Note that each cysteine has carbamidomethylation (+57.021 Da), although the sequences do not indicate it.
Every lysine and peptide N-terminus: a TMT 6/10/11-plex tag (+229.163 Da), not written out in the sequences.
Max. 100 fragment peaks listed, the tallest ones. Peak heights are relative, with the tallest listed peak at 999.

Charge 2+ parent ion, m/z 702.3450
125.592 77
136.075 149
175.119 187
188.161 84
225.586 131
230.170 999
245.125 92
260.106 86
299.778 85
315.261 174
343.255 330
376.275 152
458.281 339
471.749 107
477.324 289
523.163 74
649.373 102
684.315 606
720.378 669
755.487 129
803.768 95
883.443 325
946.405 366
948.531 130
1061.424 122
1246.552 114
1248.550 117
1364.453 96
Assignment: LDFDYVCSR 0.99
PTMs: only the fixed ones | Formula: C59[13C]4H95N14[15N]O19S | Monoisotopic mass: 1402.6754 Da | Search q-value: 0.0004 | Protein: ATP-citrate synthase (ACLY, P53396) | Position in protein: 513-521 | Species: Homo sapiens | Cleavage: one end was not made by the enzyme
Peak identities:
  230.170 tag ion
  720.378 b4
  684.315 y5
  946.405 y7
  458.281 b2
  343.255 b1
  883.443 b5
  175.119 y1
  315.261 a1
  136.075 imm. Y
  245.125 y2-NH3
  260.106 internal VC

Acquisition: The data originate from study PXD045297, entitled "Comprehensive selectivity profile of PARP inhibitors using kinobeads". Origin (species): Homo sapiens. Experimental condition: material: lysate mix of HEK293, K-562, HepG2 cells and placenta; method: kinobeads pull-down, TMT labelled. Protease used: trypsin.